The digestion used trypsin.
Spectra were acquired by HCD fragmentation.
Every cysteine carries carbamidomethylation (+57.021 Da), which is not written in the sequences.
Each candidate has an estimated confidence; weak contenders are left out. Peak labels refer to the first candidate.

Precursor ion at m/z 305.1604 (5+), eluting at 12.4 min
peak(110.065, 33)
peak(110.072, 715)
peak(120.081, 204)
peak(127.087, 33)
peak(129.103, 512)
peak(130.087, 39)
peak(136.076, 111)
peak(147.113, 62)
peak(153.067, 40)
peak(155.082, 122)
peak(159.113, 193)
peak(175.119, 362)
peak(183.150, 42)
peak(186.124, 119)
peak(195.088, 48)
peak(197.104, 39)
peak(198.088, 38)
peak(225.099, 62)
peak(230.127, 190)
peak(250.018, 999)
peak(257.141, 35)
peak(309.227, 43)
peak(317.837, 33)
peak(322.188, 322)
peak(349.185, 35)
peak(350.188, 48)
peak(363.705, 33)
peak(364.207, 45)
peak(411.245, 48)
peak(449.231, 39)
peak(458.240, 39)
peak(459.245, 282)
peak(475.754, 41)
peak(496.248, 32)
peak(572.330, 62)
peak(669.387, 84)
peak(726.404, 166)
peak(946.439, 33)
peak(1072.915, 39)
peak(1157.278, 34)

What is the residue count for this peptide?
The peptide is 13 residues long.

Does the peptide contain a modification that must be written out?
No, none.

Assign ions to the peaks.
y1 +R at 175.119; y2 +F at 322.188; y3 +H at 459.245; y3++ at 230.127; y4 +I at 572.330; y5 +P at 669.387; y6 +G at 726.404; y6++ at 363.705; y8++ +SH at 475.754; internal GP-CO at 127.087; internal GP at 155.082; internal HG at 195.088; internal SH-CO at 197.104; internal SH at 225.099; imm(H) at 110.072; imm(F) at 120.081

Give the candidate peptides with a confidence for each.
MNTKPSHGPIHFR 99%

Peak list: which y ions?
y1, y2, y3, y4, y5, y6 and y8.